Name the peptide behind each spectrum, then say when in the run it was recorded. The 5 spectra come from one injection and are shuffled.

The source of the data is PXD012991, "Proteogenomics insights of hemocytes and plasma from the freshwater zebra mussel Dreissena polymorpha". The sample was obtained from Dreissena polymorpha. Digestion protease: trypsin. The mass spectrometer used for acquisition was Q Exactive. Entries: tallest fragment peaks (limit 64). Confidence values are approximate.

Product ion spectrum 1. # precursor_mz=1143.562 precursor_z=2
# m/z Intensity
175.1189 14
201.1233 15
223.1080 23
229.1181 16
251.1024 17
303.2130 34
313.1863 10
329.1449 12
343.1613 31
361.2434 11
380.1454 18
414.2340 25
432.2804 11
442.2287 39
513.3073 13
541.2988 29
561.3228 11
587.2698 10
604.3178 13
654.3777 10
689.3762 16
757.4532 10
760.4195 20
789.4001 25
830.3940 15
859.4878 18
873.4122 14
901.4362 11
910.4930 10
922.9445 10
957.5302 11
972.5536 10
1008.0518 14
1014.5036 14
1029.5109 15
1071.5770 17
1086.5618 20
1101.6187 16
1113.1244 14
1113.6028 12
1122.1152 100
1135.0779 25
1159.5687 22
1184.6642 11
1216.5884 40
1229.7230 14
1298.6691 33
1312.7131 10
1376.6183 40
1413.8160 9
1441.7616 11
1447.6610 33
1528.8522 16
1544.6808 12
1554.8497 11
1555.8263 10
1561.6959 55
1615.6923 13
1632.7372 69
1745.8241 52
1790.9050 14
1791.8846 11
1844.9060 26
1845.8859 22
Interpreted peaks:
303.2130	y2
604.3178	y4
789.4001	y6
1159.5687	y9
1216.5884	y10
1376.6183	y11
1447.6610	y12
1561.6959	y13
1632.7372	y14
1745.8241	y15
873.4122	y15++
1844.9060	y16
922.9445	y16++
1029.5109	y19++
229.1181	b2
343.1613	b4
442.2287	b5
541.2988	b6
654.3777	b7
910.4930	b10
1544.6808	y13-NH3
1615.6923	y14-NH3
201.1233	a2
414.2340	a5
313.1863	int(GGVV)
Suggested sequence: DIGGVVLANAC(cam)GPC(cam)IGQWDRK
Chance of being right: 99%
Other possibilities: none found
RT: 71.6 min

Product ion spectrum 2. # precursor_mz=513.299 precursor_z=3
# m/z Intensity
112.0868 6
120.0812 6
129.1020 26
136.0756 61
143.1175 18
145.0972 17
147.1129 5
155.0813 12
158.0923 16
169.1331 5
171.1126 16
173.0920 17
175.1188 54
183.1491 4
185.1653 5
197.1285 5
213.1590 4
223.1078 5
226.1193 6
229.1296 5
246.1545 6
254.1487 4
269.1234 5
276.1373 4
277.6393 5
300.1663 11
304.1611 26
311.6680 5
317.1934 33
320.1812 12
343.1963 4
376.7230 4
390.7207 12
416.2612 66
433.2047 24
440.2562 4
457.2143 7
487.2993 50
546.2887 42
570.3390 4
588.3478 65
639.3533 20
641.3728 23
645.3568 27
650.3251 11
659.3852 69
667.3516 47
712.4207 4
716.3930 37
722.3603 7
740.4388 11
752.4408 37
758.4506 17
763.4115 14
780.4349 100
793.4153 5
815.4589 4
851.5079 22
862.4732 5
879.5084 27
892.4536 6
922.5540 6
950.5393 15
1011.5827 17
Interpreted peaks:
175.1188	y1
246.1545	y2
317.1934	y3
416.2612	y4
487.2993	y5
588.3478	y6
659.3852	y7
758.4506	y8
712.4207	y14++
457.2143	b4
277.6393	b5++
667.3516	b6
780.4349	b7
390.7207	b7++
879.5084	b8
440.2562	b8++
950.5393	b9
158.0923	y1-NH3
229.1296	y2-NH3
300.1663	y3-NH3
570.3390	y6-H2O
641.3728	y7-H2O
740.4388	y8-H2O
269.1234	b5-NH3++
650.3251	b6-NH3
763.4115	b7-NH3
862.4732	b8-NH3
639.3533	a6
752.4408	a7
851.5079	a8
143.1175	int(VA-CO)
145.0972	int(AT-CO)
155.0813	int(AT-H2O)
171.1126	int(VA)
173.0920	int(AT)
185.1653	int(LV-CO)
213.1590	int(LV)
343.1963	int(VATA)
112.0868	imm R-NH3
Suggested sequence: NGERPILVATAVAAR
Chance of being right: 99%
Other possibilities: none found
RT: 46.3 min

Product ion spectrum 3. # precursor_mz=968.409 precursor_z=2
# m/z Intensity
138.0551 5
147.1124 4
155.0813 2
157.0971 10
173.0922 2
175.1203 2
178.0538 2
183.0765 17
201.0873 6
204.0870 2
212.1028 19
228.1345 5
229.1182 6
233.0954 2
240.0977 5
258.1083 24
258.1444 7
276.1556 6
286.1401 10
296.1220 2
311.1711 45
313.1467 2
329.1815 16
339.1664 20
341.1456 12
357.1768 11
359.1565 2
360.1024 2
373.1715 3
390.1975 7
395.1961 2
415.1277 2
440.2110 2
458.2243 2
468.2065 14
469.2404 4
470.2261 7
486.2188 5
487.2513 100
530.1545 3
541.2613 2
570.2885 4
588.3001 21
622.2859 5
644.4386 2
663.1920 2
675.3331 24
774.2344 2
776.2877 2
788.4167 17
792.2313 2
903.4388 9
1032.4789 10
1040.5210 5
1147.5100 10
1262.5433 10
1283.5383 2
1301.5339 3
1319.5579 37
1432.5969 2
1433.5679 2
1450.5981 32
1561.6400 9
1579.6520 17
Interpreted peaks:
147.1124	y1
276.1556	y2
390.1975	y3
487.2513	y4
588.3001	y5
675.3331	y6
788.4167	y7
903.4388	y8
1032.4789	y9
1147.5100	y10
1262.5433	y11
1319.5579	y12
1450.5981	y13
1579.6520	y14
201.0873	b2
258.1083	b3
357.1768	b4
486.2188	b5
258.1444	y2-H2O
373.1715	y3-NH3
469.2404	y4-H2O
470.2261	y4-NH3
570.2885	y5-H2O
1301.5339	y12-H2O
1432.5969	y13-H2O
1433.5679	y13-NH3
1561.6400	y14-H2O
183.0765	b2-H2O
240.0977	b3-H2O
339.1664	b4-H2O
468.2065	b5-H2O
173.0922	a2
329.1815	a4
458.2243	a5
157.0971	int(GV)
212.1028	int(PN)
228.1345	int(AGV)
229.1182	int(VE)
286.1401	int(GVE)
341.1456	int(PNE)
360.1024	int(DDE)
Suggested sequence: EAGVEMGDDEDLSTPNEK
Chance of being right: 99%
Other possibilities: none found
RT: 45.5 min

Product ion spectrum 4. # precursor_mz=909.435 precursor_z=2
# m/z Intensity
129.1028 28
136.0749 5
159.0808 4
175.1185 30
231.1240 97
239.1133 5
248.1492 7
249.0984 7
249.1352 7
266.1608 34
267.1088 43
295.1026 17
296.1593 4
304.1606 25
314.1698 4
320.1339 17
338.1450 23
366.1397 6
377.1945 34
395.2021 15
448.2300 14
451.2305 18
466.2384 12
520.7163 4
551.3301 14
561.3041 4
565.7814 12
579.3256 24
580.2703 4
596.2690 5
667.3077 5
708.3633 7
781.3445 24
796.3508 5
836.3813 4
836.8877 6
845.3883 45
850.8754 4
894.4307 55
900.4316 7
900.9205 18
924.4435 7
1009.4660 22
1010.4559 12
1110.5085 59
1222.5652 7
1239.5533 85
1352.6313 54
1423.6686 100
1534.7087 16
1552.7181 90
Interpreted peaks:
175.1185	y1
304.1606	y2
596.2690	y4
667.3077	y5
781.3445	y6
894.4307	y7
1009.4660	y8
1110.5085	y9
1239.5533	y10
1352.6313	y11
1423.6686	y12
1552.7181	y13
845.3883	y14++
266.1608	b2
395.2021	b3
466.2384	b4
579.3256	b5
708.3633	b6
924.4435	b8
1534.7087	y13-H2O
836.3813	y14-H2O++
836.8877	y14-NH3++
248.1492	b2-H2O
249.1352	b2-NH3
377.1945	b3-H2O
448.2300	b4-H2O
561.3041	b5-H2O
551.3301	a5
900.4316	p-H2O++
900.9205	p-NH3++
239.1133	int(HE-CO)
249.0984	int(HE-H2O)
267.1088	int(HE)
296.1593	int(EAI-H2O)
314.1698	int(EAI)
320.1339	int(HEA-H2O)
338.1450	int(HEA)
451.2305	int(HEAI)
136.0749	imm Y
Suggested sequence: KHEAIETDINAYEER
Chance of being right: 99%
Other possibilities: none found
RT: 36.1 min

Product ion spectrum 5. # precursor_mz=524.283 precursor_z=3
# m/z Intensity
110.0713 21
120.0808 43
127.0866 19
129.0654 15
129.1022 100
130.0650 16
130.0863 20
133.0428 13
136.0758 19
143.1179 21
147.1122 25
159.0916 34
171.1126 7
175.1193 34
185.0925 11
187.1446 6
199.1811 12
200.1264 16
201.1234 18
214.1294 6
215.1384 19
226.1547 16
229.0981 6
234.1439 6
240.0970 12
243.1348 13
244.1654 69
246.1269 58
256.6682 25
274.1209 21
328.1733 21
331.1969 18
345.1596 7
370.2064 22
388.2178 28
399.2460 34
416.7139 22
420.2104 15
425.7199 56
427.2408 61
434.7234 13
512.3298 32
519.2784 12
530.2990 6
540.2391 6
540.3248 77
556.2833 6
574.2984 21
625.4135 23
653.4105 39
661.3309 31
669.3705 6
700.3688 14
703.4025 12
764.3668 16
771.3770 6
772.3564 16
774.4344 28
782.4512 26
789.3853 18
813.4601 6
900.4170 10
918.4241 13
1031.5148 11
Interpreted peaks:
147.1122	y1
244.1654	y2
331.1969	y3
388.2178	y4
574.2984	y5
661.3309	y6
789.3853	y7
918.4241	y8
1031.5148	y9
214.1294	b2
328.1733	b3
427.2408	b4
540.3248	b5
653.4105	b6
782.4512	b7
129.1022	y1-H2O
130.0863	y1-NH3
226.1547	y2-H2O
370.2064	y4-H2O
556.2833	y5-H2O
771.3770	y7-H2O
772.3564	y7-NH3
900.4170	y8-H2O
399.2460	a4
512.3298	a5
625.4135	a6
185.0925	int(SP)
215.1384	int(LE-CO)
243.1348	int(LE)
274.1209	int(SW)
159.0916	imm W
Suggested sequence: GRNVILEQSWGSPK
Chance of being right: 99%
Other possibilities: none found
RT: 45.0 min